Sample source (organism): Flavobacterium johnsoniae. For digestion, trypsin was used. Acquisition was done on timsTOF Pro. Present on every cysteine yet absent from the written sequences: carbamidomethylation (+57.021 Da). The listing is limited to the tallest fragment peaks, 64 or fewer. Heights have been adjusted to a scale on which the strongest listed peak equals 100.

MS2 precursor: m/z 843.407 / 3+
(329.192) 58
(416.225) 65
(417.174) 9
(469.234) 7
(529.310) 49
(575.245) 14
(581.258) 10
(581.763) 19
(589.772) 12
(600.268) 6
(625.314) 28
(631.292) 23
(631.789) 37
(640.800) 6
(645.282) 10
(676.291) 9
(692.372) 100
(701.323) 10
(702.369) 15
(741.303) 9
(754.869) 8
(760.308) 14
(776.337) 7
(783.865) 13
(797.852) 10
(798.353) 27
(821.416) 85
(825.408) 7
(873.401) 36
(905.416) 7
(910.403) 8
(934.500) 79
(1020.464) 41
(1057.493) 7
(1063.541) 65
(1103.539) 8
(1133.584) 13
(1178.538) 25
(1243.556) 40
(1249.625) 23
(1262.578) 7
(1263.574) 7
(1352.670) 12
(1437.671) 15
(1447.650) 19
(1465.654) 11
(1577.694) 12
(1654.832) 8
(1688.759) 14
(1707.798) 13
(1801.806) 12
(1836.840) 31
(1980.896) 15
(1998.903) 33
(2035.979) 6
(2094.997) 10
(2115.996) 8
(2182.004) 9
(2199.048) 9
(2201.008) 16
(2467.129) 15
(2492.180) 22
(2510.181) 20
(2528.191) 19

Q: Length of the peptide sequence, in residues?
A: 22 residues.

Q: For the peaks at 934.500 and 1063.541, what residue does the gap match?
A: Observed difference: 129.041. Matching residue: glutamate (E). Residue mass: 129.043.

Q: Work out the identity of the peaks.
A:
ion	m/z
y3	329.192
y4	416.225
y5	529.310
y6	692.372
y7	821.416
y8	934.500
y9	1063.541
y10	1249.625
y10(2+)	625.314
y13(2+)	754.869
b6	645.282
b7	760.308
b8	873.401
b9	1020.464
b11	1178.538
b11(2+)	589.772
b13	1465.654
b14(2+)	797.852
b15	1707.798
b16	1836.840
b11-NH3(2+)	581.258
b12-H2O(2+)	631.292
b12-NH3(2+)	631.789
b13-H2O	1447.650
b14-NH3	1577.694
b16-NH3(2+)	910.403
b18-H2O	2094.997
b19-H2O	2182.004
a13	1437.671
precursor	2528.191
TWE internal	417.174

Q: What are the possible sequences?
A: TDKNADDLFGTTWELEYISGPR (confidence 99%)

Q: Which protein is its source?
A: DUF306 domain-containing protein (Fjoh_0275, A5FNB6), residues 24 to 45.